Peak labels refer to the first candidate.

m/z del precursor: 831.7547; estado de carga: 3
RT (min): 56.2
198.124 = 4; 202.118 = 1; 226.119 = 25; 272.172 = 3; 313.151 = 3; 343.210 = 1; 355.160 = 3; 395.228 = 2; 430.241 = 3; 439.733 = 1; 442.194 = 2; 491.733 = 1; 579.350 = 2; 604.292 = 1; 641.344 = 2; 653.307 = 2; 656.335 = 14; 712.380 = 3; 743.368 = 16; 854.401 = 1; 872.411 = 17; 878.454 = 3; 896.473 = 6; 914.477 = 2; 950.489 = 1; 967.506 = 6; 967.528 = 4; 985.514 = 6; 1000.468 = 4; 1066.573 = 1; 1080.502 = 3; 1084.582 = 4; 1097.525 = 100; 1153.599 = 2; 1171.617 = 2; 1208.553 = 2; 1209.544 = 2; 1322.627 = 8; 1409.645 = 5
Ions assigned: y10 1097.53; int PQ 226.12; y8 872.41; y7 743.37; y6 656.34; y12 1322.63; b10 985.51; b10-18 967.51; b9-18 896.47; y13 1409.65; y9 1000.47; int PQ-28 198.12; b11 1084.58; int PQE 355.16; y4 430.24; y10-17 1080.50; y2 272.17; int SPQ 313.15; b7 712.38; b12-18 1153.60; b6-18 579.35; y12-17^2 653.31; int PQES 442.19; b9 914.48; b12 1171.62; y11-17 1208.55; b11-18 1066.57; y9-18^2 491.73; y8-18 854.40; y3 343.21; y11-18^2 604.29
Sequences that fit:
#1 APTITIDTTAVSPQPQESPESAPR, probability 99%
Modified residues: none | Chemical formula: C106H173N29O40 | Theoretical neutral mass: 2492.2395 Da | Mass error: +1.1 ppm | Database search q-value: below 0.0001 | Neutral mass: 2492.242 Da

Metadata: The sample is from Sordaria macrospora. Experimental condition: strain: R19027 (wild type); genotype: wild type; genome: PRJNA391581; material: mycelium; time: 7 days; medium: BMM liquid medium; method: trypsin digestion, pH 8. Protease used: trypsin.